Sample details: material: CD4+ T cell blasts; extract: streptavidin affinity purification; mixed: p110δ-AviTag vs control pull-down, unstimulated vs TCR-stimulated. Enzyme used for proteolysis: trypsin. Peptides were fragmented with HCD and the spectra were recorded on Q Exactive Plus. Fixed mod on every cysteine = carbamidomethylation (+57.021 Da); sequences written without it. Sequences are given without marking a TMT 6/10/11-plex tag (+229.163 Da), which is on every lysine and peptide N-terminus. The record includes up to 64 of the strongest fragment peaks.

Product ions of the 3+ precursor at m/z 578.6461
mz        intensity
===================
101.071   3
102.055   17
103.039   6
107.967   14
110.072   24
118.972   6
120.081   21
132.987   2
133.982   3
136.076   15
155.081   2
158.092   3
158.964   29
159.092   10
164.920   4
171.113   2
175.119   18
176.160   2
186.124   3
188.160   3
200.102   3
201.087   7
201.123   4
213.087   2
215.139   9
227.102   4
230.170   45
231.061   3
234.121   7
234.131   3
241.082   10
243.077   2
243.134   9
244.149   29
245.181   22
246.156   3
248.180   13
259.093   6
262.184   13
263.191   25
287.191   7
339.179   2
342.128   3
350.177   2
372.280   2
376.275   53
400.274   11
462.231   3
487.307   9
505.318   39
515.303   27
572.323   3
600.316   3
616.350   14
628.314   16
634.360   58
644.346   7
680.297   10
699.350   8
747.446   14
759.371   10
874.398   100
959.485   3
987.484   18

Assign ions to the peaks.
376.275: y1 | 505.318: y2 | 634.360: y3 | 747.446: y4 | 287.191: b1 | 400.274: b2 | 515.303: b3 | 644.346: b4 | 759.371: b5 | 874.398: b6 | 987.484: b7 | 616.350: y3-H2O | 372.280: a2 | 487.307: a3 | 959.485: a7 | 215.139: internal-LE-CO | 231.061: internal-DD | 241.082: internal-EE-H2O | 243.134: internal-LE | 259.093: internal-EE | 102.055: imm(E) | 230.170: cleaved tag

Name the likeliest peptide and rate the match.
GIDEDDLLEEK
Conf.: very strong

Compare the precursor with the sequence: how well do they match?
That is an error of +1.6 ppm, since the calculated m/z is 578.6452.

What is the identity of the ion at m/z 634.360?
That peak, m/z 634.360, is y3: the last 3 residues (EEK), charge 1+.

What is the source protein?
SPT3, SAGA and STAGA complex component (Supt3, B0QZW4), residues 106 to 116.